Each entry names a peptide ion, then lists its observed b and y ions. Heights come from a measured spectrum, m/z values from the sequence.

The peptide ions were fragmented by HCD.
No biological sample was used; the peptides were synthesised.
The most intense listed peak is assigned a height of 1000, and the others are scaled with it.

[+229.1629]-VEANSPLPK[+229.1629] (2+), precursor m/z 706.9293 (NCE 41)
```text
ion 329.24: 270 = b1+
ion 376.28: 180 = y1+
ion 458.28: 350 = b2+
ion 473.33: 1000 = y2+
ion 529.32: 170 = b3+
ion 586.41: 40 = y3+
ion 643.36: 280 = b4+
ion 683.47: 110 = y4+
ion 730.39: 240 = b5+
ion 770.50: 40 = y5+
ion 827.45: 50 = b6+
ion 940.53: 60 = b7+
ion 955.58: 20 = y7+
ion 1084.62: 20 = y8+
```

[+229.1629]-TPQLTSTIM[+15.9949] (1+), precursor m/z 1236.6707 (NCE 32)
```text
ion 166.05: 50 = y1+
ion 279.14: 50 = y2+
ion 331.22: 1000 = b1+
ion 380.18: 20 = y3+
ion 467.22: 30 = y4+
ion 556.33: 720 = b3+
ion 568.26: 40 = y5+
ion 669.41: 880 = b4+
ion 681.35: 40 = y6+
ion 770.46: 770 = b5+
ion 857.49: 560 = b6+
ion 906.46: 240 = y8+
ion 958.54: 930 = b7+
ion 1071.62: 630 = b8+
```

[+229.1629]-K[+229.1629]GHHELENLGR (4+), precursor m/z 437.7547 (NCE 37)
```text
ion 175.12: 400 = y1+
ion 232.14: 110 = y2+
ion 306.86: 100 = b4+++
ion 322.73: 60 = b2++
ion 345.22: 60 = y3+
ion 349.87: 310 = b5+++
ion 387.57: 60 = b6+++
ion 391.26: 1000 = b3++
ion 459.27: 210 = y4+
ion 459.79: 280 = b4++
ion 484.25: 40 = y8++
ion 524.31: 180 = b5++
ion 525.30: 30 = b10+++
ion 588.31: 290 = y5+
ion 701.39: 290 = y6+
ion 702.39: 120 = b8++
ion 781.51: 30 = b3+
ion 830.44: 130 = y7+
```

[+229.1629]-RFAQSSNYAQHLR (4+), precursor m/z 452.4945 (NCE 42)
```text
ion 175.12: 550 = y1+
ion 193.64: 30 = b1++
ion 213.13: 130 = y3++
ion 267.17: 20 = b2++
ion 288.20: 260 = y2+
ion 302.69: 70 = b3++
ion 366.72: 150 = b4++
ion 386.27: 40 = b1+
ion 410.24: 200 = b5++
ion 425.26: 310 = y3+
ion 453.75: 320 = b6++
ion 510.77: 1000 = b7++
ion 553.32: 230 = y4+
ion 592.31: 90 = b8++
ion 604.38: 40 = b3+
ion 624.36: 110 = y5+
ion 732.44: 30 = b4+
ion 787.42: 20 = y6+
ion 906.50: 50 = b6+
ion 1020.54: 80 = b7+
```

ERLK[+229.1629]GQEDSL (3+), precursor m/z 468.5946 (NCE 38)
```text
ion 132.10: 255 = y1+
ion 219.13: 133 = y2+
ion 286.15: 31 = b2+
ion 378.75: 102 = b4++
ion 407.26: 92 = b5++
ion 471.29: 204 = b6++
ion 535.81: 194 = b7++
ion 593.32: 1000 = b8++
ion 636.84: 112 = b9++
```

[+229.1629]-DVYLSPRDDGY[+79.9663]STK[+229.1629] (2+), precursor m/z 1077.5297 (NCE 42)
```text
ion 345.20: 1000 = b1+
ion 376.28: 570 = y1+
ion 444.27: 570 = b2+
ion 477.32: 150 = y2+
ion 564.36: 160 = y3+
ion 588.32: 90 = b8++
ion 607.33: 730 = b3+
ion 645.83: 90 = b9++
ion 720.41: 440 = b4+
ion 807.45: 300 = b5+
ion 864.41: 520 = y5+
ion 979.43: 260 = y6+
ion 1175.63: 120 = b8+
ion 1290.65: 260 = b9+
```

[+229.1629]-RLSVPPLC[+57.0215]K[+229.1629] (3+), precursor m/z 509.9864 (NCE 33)
```text
ion 193.64: 20 = b1++
ion 250.18: 10 = b2++
ion 268.66: 30 = y2++
ion 293.70: 100 = b3++
ion 343.23: 170 = b4++
ion 373.73: 180 = y4++
ion 376.28: 160 = y1+
ion 386.27: 20 = b1+
ion 391.76: 680 = b5++
ion 422.25: 1000 = y5++
ion 440.28: 310 = b6++
ion 496.83: 210 = b7++
ion 536.31: 530 = y2+
ion 576.84: 40 = b8++
ion 649.39: 190 = y3+
ion 685.46: 310 = b4+
ion 746.44: 380 = y4+
ion 843.50: 130 = y5+
ion 992.65: 10 = b7+
```

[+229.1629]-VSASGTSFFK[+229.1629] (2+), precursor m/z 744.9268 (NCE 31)
```text
ion 329.24: 600 = b1+
ion 376.28: 340 = y1+
ion 416.27: 270 = b2+
ion 487.31: 250 = b3+
ion 523.34: 250 = y2+
ion 574.34: 190 = b4+
ion 631.36: 120 = b5+
ion 670.41: 170 = y3+
ion 732.41: 200 = b6+
ion 757.44: 280 = y4+
ion 819.44: 210 = b7+
ion 858.49: 120 = y5+
ion 915.51: 310 = y6+
ion 966.51: 190 = b8+
ion 1002.55: 400 = y7+
ion 1073.58: 260 = y8+
ion 1113.58: 230 = b9+
ion 1160.61: 1000 = y9+
```

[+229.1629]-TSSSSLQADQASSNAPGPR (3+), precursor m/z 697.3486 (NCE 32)
```text
ion 175.12: 96 = y1+
ion 272.17: 55 = y2+
ion 329.19: 96 = y3+
ion 331.22: 27 = b1+
ion 426.25: 589 = y4+
ion 497.28: 137 = y5+
ion 592.31: 164 = b4+
ion 611.33: 151 = y6+
ion 679.35: 959 = b5+
ion 698.36: 397 = y7+
ion 785.39: 1000 = y8+
ion 792.43: 630 = b6+
ion 856.43: 740 = y9+
ion 920.49: 466 = b7+
ion 984.49: 301 = y10+
ion 991.53: 219 = b8+
ion 1099.51: 384 = y11+
ion 1106.55: 260 = b9+
ion 1170.55: 274 = y12+
ion 1234.61: 68 = b10+
```

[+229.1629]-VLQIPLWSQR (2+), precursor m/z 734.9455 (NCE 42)
```text
ion 175.12: 510 = y1+
ion 303.18: 100 = y2+
ion 329.24: 900 = b1+
ion 390.21: 110 = y3+
ion 442.32: 500 = b2+
ion 570.38: 1000 = b3+
ion 576.29: 80 = y4+
ion 683.47: 450 = b4+
ion 689.37: 20 = y5+
ion 780.52: 40 = b5+
ion 786.43: 390 = y6+
ion 893.60: 100 = b6+
ion 899.51: 90 = y7+
ion 1027.57: 90 = y8+
ion 1140.65: 180 = y9+
ion 1294.77: 30 = b9+
```

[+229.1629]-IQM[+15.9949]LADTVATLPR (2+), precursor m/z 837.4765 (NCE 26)
```text
ion 175.12: 50 = y1+
ion 272.17: 240 = y2+
ion 343.25: 690 = b1+
ion 385.26: 90 = y3+
ion 471.31: 250 = b2+
ion 486.30: 80 = y4+
ion 557.34: 90 = y5+
ion 618.35: 70 = b3+
ion 656.41: 60 = y6+
ion 731.43: 110 = b4+
ion 757.46: 1000 = y7+
ion 802.47: 110 = b5+
ion 872.48: 140 = y8+
ion 917.50: 620 = b6+
ion 943.52: 170 = y9+
ion 1056.60: 130 = y10+
ion 1117.61: 50 = b8+
ion 1188.65: 60 = b9+
ion 1289.70: 60 = b10+
ion 1331.70: 200 = y12+
ion 1402.78: 70 = b11+
```

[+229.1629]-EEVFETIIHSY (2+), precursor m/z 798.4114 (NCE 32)
```text
ion 182.08: 10 = y1+
ion 269.11: 70 = y2+
ion 359.21: 70 = b1+
ion 406.17: 980 = y3+
ion 488.26: 150 = b2+
ion 519.26: 150 = y4+
ion 587.32: 300 = b3+
ion 632.34: 20 = y5+
ion 664.36: 550 = b9++
ion 707.87: 430 = b10++
ion 733.39: 40 = y6+
ion 734.39: 240 = b4+
ion 862.43: 30 = y7+
ion 863.43: 450 = b5+
ion 964.48: 940 = b6+
ion 1009.50: 10 = y8+
ion 1077.57: 910 = b7+
ion 1190.65: 1000 = b8+
```

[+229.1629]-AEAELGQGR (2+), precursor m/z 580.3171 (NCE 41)
```text
ion 175.12: 290 = y1+
ion 232.14: 60 = y2+
ion 301.21: 190 = b1+
ion 417.22: 100 = y4+
ion 430.25: 300 = b2+
ion 501.29: 280 = b3+
ion 530.30: 350 = y5+
ion 630.33: 1000 = b4+
ion 659.35: 90 = y6+
ion 730.38: 350 = y7+
ion 743.41: 260 = b5+
ion 800.44: 280 = b6+
ion 859.43: 210 = y8+
ion 928.49: 100 = b7+
```